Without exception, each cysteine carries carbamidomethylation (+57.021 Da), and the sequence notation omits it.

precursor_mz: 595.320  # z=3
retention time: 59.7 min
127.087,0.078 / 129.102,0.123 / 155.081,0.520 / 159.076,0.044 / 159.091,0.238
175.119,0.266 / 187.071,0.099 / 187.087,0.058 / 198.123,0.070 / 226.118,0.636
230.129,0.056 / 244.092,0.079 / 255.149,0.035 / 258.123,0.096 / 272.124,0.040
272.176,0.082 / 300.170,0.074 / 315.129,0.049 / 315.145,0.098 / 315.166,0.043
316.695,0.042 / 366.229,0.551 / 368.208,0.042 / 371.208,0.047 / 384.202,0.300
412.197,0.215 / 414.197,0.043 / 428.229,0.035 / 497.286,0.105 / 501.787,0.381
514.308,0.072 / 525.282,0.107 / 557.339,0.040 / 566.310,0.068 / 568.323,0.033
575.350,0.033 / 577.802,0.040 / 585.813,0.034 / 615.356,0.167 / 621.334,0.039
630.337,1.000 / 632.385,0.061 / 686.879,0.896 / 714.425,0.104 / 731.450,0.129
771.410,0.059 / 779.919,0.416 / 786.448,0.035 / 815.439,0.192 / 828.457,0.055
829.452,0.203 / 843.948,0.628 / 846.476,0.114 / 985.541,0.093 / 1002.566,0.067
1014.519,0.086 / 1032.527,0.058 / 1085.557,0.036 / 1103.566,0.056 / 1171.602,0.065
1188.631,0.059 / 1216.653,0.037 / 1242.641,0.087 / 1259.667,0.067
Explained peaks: 175.12 y1 +R, 632.39 y5, 316.70 y5 2+, 731.45 y6 +V, 366.23 y6 2+, 846.48 y7 +D, 1002.57 y9 +GV, 501.79 y9 2+, 566.31 y10 2+ +E, 1188.63 y11 +G, 1259.67 y12 +A, 630.34 y12 2+, 686.88 y13 2+ +L, 779.92 y14 2+ +W, 815.44 y15 2+ +A, 843.95 y16 2+ +G, 155.08 b2 +PG, 226.12 b3 +A, 412.20 b4 +W, 525.28 b5 +L, 514.31 y4-NH3, 615.36 y5-NH3, 714.43 y6-NH3, 829.45 y7-NH3, 985.54 y9-NH3, 1171.60 y11-NH3, 585.81 y11-H2O 2+, 1242.64 y12-NH3, 621.33 y12-H2O 2+, 771.41 y14-NH3 2+, 127.09 a2, 198.12 a3, 384.20 a4, 497.29 a5, 159.08 internal-GE-CO, 187.07 internal-GE, 230.13 internal-AW-CO, 244.09 internal-GEG, 258.12 internal-AW, 272.12 internal-GVD, 272.18 internal-WL-CO, 300.17 internal-WL, 315.13 internal-AGEG, 315.15 internal-GAW, 371.21 internal-AWL, 428.23 internal-GAWL, 159.09 imm. W
Plausible peptides:
- PGAWLAGEGVDVTSLRR: very high
PTMs: none
Chemical formula: C78H126N24O24
Intensity explained: 91%
Backbone bonds with an ion: 12 of 16
Protein: Perforin-1 (PRF1, P14222)
Protein's organism: Homo sapiens
Observed mass: 1782.938 Da
Order not shown by the fragments: G9-V10, T13-R16

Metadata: Sample from Homo sapiens. The sample: clinical group: histologically normal; time: adult; material: natural killer cells; extract: basic reversed-phase peptide fractionation; method: basic reversed-phase fractionation, LTQ Orbitrap Elite; fraction: 10. Fragmentation = HCD.